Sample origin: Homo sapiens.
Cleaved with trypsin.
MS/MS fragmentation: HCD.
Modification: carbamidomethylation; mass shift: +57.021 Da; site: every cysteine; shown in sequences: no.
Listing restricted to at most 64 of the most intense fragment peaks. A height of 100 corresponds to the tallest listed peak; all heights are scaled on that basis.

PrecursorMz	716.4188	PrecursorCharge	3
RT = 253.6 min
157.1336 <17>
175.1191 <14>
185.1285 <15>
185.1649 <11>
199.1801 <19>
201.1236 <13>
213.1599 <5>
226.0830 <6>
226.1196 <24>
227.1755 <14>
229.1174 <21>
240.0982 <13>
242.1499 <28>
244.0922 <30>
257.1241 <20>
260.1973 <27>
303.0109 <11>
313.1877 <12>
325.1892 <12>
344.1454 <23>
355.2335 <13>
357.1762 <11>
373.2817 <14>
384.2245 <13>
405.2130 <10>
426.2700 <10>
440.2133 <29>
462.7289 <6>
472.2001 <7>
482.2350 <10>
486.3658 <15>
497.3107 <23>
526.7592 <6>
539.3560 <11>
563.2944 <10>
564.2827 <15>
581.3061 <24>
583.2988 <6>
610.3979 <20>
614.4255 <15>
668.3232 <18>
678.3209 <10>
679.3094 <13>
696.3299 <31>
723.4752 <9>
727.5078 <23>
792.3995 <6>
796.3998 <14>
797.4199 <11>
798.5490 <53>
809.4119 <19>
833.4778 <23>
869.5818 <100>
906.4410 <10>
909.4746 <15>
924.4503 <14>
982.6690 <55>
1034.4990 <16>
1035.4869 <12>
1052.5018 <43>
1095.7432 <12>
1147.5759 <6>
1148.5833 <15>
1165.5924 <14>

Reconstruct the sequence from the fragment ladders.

Precursor m/z 716.4188 at 3+ works out to 2146.235 Da neutral mass.

y ions, from the C-terminus, starting at water plus a proton (19.018):
y2 260.1973: +241.1795 = a mass that would fit K + L/I
y3 373.2817: +113.0844 = L/I
y4 486.3658: +113.0841 = L/I
y5 614.4255: +128.0597 = Q
y6 727.5078: +113.0823 = L/I
y7 798.5490: +71.0412 = A
y8 869.5818: +71.0328 = A
y9 982.6690: +113.0872 = L/I
y10 1095.7432: +113.0742 = L/I
Gap between the last y ion and the whole peptide (MH+): 1051.50 = a gap, left open

b series, reading in from the N-terminus, initial value a proton (1.007):
b2 257.1241: +256.1168 = a mass that would fit Q + Q
b4 482.2350: +225.1109 = a mass that would fit P + Q
b5 581.3061: +99.0711 = V
b6 696.3299: +115.0238 = D
b7 809.4119: +113.0820 = L/I
b8 924.4503: +115.0384 = D
b9 1052.5018: +128.0515 = Q
b10 1165.5924: +113.0906 = L/I

So far the sequence reads <256.1168><225.1109>VDLDQLLAALQLL<241.1795>, with masses in place of the unread parts. L = Leu or Ile.

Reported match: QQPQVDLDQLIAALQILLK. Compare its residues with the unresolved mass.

- QQ: calculated 256.117, observed 256.1168
- PQ: calculated 225.111, observed 225.1109
- LK: calculated 241.179, observed 241.1795
Total: 2146.236 Da calculated, 2146.235 Da from the precursor.

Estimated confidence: firm
Ions assigned: [(157.1336, "internal IA-CO"), (185.1285, "internal IA"), (199.1801, "internal LI-CO"), (201.1236, "internal DL-CO"), (226.1196, "internal QP"), (227.1755, "internal LI"), (229.1174, "internal DL"), (240.0982, "b2-NH3"), (242.1499, "internal QL"), (244.0922, "internal DQ"), (257.1241, "b2"), (260.1973, "y2"), (313.1877, "internal ALQ"), (325.1892, "internal PQV"), (344.1454, "internal DLD"), (355.2335, "internal QLI"), (357.1762, "internal LDQ"), (373.2817, "y3"), (384.2245, "internal AALQ"), (426.2700, "internal QLIA"), (440.2133, "internal PQVD"), (482.2350, "b4"), (486.3658, "y4"), (563.2944, "b5-H2O"), (564.2827, "b5-NH3"), (581.3061, "b5"), (614.4255, "y5"), (668.3232, "internal PQVDLD"), (678.3209, "b6-H2O"), (679.3094, "b6-NH3"), (696.3299, "b6"), (727.5078, "y6"), (792.3995, "b7-NH3"), (798.5490, "y7"), (809.4119, "b7"), (869.5818, "y8"), (906.4410, "b8-H2O"), (924.4503, "b8"), (982.6690, "y9"), (1034.4990, "b9-H2O"), (1035.4869, "b9-NH3"), (1052.5018, "b9"), (1095.7432, "y10"), (1147.5759, "b10-H2O"), (1165.5924, "b10")]